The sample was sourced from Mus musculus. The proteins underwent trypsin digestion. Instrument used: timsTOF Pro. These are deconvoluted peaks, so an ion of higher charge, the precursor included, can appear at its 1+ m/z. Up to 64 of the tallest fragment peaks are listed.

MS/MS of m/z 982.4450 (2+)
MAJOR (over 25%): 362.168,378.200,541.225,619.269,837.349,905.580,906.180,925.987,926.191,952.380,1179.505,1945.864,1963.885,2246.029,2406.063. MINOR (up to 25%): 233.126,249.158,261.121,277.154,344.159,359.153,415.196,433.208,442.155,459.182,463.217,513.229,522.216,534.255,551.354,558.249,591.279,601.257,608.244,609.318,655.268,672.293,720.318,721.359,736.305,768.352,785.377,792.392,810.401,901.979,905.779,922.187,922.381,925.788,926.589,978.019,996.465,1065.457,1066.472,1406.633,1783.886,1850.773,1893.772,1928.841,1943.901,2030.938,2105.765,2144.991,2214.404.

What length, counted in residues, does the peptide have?
17 residues.

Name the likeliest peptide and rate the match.
QTDNVNLNLDTQSGC[Carbamidomethyl]ER
Estimated confidence: confident, 99%

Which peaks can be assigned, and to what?
608.24 [y5]; 736.31 [y6 +Q]; 837.35 [y7 +T]; 952.38 [y8 +D]; 1065.46 [y9 +L]; 1179.51 [y10 +N]; 1406.63 [y12 +NL]; 459.18 [b4]; 558.25 [b5 +V]; 672.29 [b6 +N]; 785.38 [b7 +L]; 442.16 [b4-NH3]; 541.23 [b5-NH3]; 655.27 [b6-NH3]; 768.35 [b7-NH3]; 1963.89 [precursor]

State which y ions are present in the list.
y5, y6, y7, y8, y9, y10 and y12.